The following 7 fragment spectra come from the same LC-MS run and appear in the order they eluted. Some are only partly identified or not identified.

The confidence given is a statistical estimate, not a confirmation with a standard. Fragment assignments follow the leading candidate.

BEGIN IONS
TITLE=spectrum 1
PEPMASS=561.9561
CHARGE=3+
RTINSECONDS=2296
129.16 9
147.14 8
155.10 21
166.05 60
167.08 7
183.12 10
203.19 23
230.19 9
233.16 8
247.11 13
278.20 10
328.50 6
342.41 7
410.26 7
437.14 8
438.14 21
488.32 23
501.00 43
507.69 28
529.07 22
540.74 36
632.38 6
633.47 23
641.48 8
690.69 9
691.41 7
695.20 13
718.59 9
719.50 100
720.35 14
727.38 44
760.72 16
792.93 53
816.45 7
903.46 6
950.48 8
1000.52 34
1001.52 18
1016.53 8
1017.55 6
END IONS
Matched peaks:
129.16 y1-H2O
147.14 y1
247.11 b2
278.20 y2
488.32 y4
501.00 y9++
529.07 y15+++ or b6-H2O
633.47 y12++
690.69 y13++
719.50 y14++
760.72 b15-H2O++ or b15-NH3++
792.93 y15++
816.45 y7
903.46 y8
1000.52 y9
1001.52 y9 isotope
Best candidate: VM(ox)GN(deam)AGHPSSLKPIMK
How sure: highly likely, 95%

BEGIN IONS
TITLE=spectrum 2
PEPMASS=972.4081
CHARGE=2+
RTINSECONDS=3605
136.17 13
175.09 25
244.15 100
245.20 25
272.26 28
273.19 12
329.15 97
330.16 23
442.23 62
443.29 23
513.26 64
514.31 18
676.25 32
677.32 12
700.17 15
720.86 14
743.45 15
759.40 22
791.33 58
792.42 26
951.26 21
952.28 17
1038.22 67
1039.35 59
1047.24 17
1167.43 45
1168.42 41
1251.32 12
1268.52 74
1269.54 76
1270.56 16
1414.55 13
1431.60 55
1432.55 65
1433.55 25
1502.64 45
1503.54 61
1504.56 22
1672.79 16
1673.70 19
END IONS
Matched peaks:
136.17 imm. Y
175.09 y1
244.15 a2
272.26 b2
329.15 b3
442.23 b4
443.29 b4 isotope
513.26 b5
514.31 b5 isotope
676.25 b6
677.32 b6 isotope
759.40 b7-H2O
791.33 y6
792.42 y6 isotope
951.26 y7
1038.22 y8
1167.43 y9
1168.42 y9 isotope
1268.52 y10
1414.55 y11-NH3
1431.60 y11
1502.64 y12
1672.79 y14
1673.70 y14 isotope
Best candidate: (cam)-DVGLAYTESC(cam)PEC(cam)TER
How sure: about even, 55%
Also possible: D(cam)VGLAYTESC(cam)PEC(cam)TER, less likely, 15%; another sequence or form, less likely, 30%

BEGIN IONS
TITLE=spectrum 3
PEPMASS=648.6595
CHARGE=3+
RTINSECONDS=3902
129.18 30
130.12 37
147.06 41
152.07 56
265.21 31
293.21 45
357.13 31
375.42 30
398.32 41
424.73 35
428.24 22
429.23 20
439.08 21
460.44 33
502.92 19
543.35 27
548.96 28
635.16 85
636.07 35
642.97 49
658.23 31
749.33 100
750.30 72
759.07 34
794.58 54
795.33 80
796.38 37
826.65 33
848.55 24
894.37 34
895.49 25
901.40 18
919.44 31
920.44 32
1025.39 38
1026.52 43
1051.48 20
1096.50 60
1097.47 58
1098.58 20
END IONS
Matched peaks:
129.18 y1-H2O
147.06 y1
152.07 a1
265.21 a2
293.21 b2
357.13 y3
398.32 y7++
424.73 b7++
428.24 y4
439.08 y8-NH3++ or y8-H2O++
460.44 b8++
543.35 y5
548.96 y10++
635.16 b5
636.07 b5 isotope
658.23 y6
749.33 b6
759.07 b13++
794.58 b14++
795.33 y7
796.38 y7 isotope
826.65 y15++
848.55 b7
894.37 y8
895.49 y8 isotope
901.40 b8-H2O
919.44 b8
1025.39 y9
1096.50 y10
Best candidate: (ac)-HLVENNVAMVHDDAPLK
How sure: about even, 55%
Also possible: another sequence or form, about even, 45%

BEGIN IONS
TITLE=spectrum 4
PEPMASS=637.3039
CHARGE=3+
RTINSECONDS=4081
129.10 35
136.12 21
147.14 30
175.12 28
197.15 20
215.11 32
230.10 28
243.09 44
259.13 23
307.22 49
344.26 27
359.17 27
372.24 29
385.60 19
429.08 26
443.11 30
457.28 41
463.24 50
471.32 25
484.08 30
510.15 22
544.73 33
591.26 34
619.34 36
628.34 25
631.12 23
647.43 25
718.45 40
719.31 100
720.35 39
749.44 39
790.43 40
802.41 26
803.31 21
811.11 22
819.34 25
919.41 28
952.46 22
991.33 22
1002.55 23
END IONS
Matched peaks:
129.10 y1-H2O
136.12 imm. Y
147.14 y1
230.10 b2
307.22 y2
344.26 b3
457.28 b4
463.24 y4
591.26 y5
719.31 y7
720.35 y7 isotope
749.44 b6
790.43 y8
802.41 b15++
919.41 y9
Best candidate: TQNIYELQ(deam)EAGAQGVC(cam)K
How sure: highly likely, 95%

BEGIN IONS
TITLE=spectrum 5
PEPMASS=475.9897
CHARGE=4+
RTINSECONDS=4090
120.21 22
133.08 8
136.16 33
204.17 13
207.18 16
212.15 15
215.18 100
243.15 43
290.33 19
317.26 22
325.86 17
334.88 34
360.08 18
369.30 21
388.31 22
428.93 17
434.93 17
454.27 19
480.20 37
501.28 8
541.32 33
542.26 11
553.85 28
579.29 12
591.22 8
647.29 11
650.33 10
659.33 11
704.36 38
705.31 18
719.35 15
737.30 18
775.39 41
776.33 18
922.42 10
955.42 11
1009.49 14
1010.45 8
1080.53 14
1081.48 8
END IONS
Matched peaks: nothing assigned
Best candidate: unassigned

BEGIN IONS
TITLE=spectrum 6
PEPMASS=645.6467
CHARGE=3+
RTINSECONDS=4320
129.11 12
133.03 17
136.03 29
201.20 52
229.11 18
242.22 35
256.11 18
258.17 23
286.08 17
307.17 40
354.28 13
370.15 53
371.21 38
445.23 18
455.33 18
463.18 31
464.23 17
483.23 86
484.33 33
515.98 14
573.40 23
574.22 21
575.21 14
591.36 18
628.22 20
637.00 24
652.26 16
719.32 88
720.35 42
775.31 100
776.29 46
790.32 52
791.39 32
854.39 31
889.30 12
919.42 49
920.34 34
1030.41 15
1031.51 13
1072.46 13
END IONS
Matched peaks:
129.11 y1-H2O
136.03 imm. Y
242.22 b4++
256.11 b2
307.17 y2
370.15 b3
445.23 y4-H2O
455.33 a4
463.18 y4
483.23 b4
484.33 b4 isotope
573.40 b9++
591.36 y5
628.22 b5-H2O or b11-H2O++
719.32 y7
720.35 y7 isotope
775.31 b6
776.29 b6 isotope
790.32 y8
791.39 y8 isotope
919.42 y9
920.34 y9 isotope
1030.41 y10-NH3
Best candidate: (+26)-TQNIYELQEAGAQGVC(cam)K
How sure: highly likely, 90%

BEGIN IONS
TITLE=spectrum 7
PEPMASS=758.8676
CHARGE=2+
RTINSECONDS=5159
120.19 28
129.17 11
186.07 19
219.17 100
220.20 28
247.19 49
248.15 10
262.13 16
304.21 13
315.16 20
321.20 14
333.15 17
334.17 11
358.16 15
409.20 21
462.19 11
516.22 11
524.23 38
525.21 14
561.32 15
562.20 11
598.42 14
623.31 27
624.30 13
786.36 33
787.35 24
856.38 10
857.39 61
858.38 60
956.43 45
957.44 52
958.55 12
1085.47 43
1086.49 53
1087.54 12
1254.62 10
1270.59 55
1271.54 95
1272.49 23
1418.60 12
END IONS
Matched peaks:
120.19 imm. F
129.17 y1-H2O
219.17 a2
247.19 b2
262.13 y2
304.21 b3
409.20 y3
524.23 y4
525.21 y4 isotope
561.32 b5
598.42 y10-H2O++
623.31 y5
624.30 y5 isotope
786.36 y6
857.39 y7
956.43 y8
1085.47 y9
1270.59 y11
Best candidate: VFGQEVAYVN(deam)FDK
How sure: almost certain, 99%

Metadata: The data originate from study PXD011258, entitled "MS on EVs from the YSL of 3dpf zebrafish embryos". The origin of the sample is Danio rerio. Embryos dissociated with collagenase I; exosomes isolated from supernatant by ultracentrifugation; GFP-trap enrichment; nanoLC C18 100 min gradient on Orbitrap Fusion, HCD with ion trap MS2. The digestion used trypsin. For these measurements the instrument was LTQ Orbitrap and fragmentation was done by HCD. MS2 resolution: low (0.5 m/z tolerance).